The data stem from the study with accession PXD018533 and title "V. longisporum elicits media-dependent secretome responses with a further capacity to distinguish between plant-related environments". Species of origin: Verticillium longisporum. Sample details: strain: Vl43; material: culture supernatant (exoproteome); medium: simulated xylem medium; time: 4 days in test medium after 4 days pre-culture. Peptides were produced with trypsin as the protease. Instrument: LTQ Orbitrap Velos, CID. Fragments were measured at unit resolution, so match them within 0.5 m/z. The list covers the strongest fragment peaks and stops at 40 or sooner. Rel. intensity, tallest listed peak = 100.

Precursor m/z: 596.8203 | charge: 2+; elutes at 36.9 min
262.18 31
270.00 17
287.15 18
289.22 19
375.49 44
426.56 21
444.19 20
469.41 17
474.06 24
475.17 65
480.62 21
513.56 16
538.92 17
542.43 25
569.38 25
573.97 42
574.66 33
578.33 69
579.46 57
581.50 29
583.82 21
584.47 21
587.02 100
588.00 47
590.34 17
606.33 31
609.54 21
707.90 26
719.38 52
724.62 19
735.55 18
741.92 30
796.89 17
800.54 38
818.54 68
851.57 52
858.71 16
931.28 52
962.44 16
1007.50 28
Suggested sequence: NFIVIGSEASR (very high, 99%)
Mods: none
Calculated mass: 1191.6248 Da
Precursor error: +1.1 ppm
Matched intensity: 23%
Bonds covered: 3 of 10
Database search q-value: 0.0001
Measured neutral mass: 1191.626 Da
Order not shown by the fragments: N1-I3, G6-R11
Marked peaks: 606.33: y6; 719.38: y7 +I; 818.54: y8 +V; 474.06: b4; 444.19: y4-H2O; 569.38: b5-H2O; 262.18: y2 or b2; 931.28: y9 or b9